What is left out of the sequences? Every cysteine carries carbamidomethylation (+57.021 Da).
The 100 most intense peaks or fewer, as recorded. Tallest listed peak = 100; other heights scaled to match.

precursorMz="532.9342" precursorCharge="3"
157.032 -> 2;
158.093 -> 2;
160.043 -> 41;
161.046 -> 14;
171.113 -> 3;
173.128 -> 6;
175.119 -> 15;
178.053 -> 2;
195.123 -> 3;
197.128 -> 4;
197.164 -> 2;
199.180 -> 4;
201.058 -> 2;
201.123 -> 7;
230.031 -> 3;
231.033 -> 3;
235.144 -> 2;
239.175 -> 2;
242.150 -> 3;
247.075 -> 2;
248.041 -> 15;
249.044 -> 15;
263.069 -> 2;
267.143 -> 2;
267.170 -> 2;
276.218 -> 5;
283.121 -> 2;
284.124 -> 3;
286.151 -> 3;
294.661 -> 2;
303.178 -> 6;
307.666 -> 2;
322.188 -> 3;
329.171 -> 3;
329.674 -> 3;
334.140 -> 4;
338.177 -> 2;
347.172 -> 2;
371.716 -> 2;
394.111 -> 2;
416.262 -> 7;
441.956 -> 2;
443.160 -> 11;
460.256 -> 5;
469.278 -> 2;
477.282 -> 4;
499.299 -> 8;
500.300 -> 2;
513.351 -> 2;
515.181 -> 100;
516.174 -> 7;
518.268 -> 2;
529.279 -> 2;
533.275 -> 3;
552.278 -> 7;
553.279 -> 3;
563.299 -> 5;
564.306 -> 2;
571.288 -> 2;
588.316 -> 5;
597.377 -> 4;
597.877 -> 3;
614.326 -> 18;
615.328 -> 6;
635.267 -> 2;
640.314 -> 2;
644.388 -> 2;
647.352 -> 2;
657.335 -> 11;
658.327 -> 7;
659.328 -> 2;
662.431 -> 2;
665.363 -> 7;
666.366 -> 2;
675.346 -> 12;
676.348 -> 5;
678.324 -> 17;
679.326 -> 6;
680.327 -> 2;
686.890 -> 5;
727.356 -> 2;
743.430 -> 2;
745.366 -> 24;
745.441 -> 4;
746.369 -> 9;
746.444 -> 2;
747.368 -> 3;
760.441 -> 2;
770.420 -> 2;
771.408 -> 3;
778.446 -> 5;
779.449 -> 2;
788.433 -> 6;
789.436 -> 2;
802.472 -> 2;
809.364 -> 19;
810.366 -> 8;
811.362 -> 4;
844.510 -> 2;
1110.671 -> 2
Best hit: KW(diox)IQSIMDM(ox)LQR (good, 90%)
Formula: C68H113N19O21S2
Theoretical neutral mass: 1595.7800 Da
Intensity explained: 38%
Bond coverage: 10 of 11
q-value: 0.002
Protein match: Nibrin (NBN, O60934)
Measured neutral mass: 1595.781 Da
Explained peaks:
  158.093 y1-NH3
  175.119 y1
  286.151 y2-NH3
  294.661 b4²⁺
  303.178 y2
  329.171 b5-H2O²⁺
  338.177 b5²⁺
  347.172 b2
  394.111 internal MDM(ox)
  416.262 y3
  460.256 b3
  499.299 y4-CH4SO
  500.300 y4-CH4SO+i
  563.299 y4
  564.306 y4+i
  571.288 b4-NH3
  588.316 b4
  614.326 y5-CH4SO
  615.328 y5-CH4SO+i
  647.352 a5
  657.335 b5-H2O
  675.346 b5
  676.348 b5+i
  678.324 y5
  679.326 y5+i
  680.327 y5+2i
  745.366 y6-CH4SO
  746.369 y6-CH4SO+i
  747.368 y6-CH4SO+2i
  770.420 b6-H2O
  771.408 b6-NH3
  788.433 b6
  789.436 b6+i
  809.364 y6
  810.366 y6+i
  811.362 y6+2i

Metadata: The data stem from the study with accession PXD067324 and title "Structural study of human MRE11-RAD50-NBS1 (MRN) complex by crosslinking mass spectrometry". The sample comes from Homo sapiens. Experimental condition: material: purified recombinant MRN complex with ATM and DNA; strain: Expi293F (expression host); treatment: BS3 crosslinking with 80 bp dsDNA, ATP and ATM; extract: in-gel trypsin digest. The sample was digested using trypsin. Recorded on Orbitrap Exploris 480. Processing: isotope clusters collapsed and converted to charge 1; other peaks left as measured.